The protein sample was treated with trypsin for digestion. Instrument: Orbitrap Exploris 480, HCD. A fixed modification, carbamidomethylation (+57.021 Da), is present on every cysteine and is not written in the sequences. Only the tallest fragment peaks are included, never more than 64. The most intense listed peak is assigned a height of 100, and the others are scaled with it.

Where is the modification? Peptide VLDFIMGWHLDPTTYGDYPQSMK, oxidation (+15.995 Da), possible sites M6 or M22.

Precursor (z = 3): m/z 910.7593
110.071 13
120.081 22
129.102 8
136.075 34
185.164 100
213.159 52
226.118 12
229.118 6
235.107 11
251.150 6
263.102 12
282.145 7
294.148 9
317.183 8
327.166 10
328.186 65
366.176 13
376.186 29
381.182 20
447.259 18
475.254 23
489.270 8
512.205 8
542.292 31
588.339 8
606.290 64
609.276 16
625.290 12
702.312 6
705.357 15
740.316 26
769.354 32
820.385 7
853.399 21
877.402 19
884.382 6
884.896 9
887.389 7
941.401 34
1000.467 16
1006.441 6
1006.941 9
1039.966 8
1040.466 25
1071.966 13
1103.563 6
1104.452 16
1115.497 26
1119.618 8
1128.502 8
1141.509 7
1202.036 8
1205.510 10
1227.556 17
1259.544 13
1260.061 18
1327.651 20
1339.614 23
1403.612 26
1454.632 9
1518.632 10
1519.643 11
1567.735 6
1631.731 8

site: M22 | peptide: VLDFIMGWHLDPTTYGDYPQSM[Oxidation]K. For y(5) at 606.290, y(6) at 769.354 and y(8) at 941.401, M22 gives a match and placement on M6 gives none.

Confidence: 99%
Fragment assignments: 294.15 (y(2)); 381.18 (y(3)); 606.29 (y(5)); 769.35 (y(6)); 884.38 (y(7)); 941.40 (y(8)); 1205.51 (y(10)); 1403.61 (y(12)); 702.31 (y(12) 2+); 1518.63 (y(13)); 1631.73 (y(14)); 884.90 (y(15) 2+); 1006.44 (y(17) 2+); 1071.97 (y(18) 2+); 1128.50 (y(19) 2+); 1202.04 (y(20) 2+); 1259.54 (y(21) 2+); 213.16 (b(2)); 328.19 (b(3)); 475.25 (b(4)); 588.34 (b(5)); 1327.65 (b(11)); 129.10 (y(1)-H2O); 317.18 (y(3)-CH4SO); 542.29 (y(5)-CH4SO); 705.36 (y(6)-CH4SO); 820.39 (y(7)-CH4SO); 877.40 (y(8)-CH4SO); 1040.47 (y(9)-CH4SO); 1141.51 (y(10)-CH4SO); 1339.61 (y(12)-CH4SO); 1454.63 (y(13)-CH4SO); 1567.74 (y(14)-CH4SO); 1039.97 (y(18)-CH4SO 2+); 1227.56 (y(21)-CH4SO 2+); 185.16 (a(2)); 447.26 (a(4)); 226.12 (internal-PQ); 229.12 (internal-LD); 235.11 (internal-DF-CO); 251.15 (internal-HL); 263.10 (internal-DF); 366.18 (internal-HLD); 376.19 (internal-LDF); 489.27 (internal-LDFI); 512.21 (internal-MGWH); 110.07 (imm(H)); 120.08 (imm(F)); 136.08 (imm(Y)); 1006.94 (y(17) 2+ 13C); 1519.64 (y(13) 13C)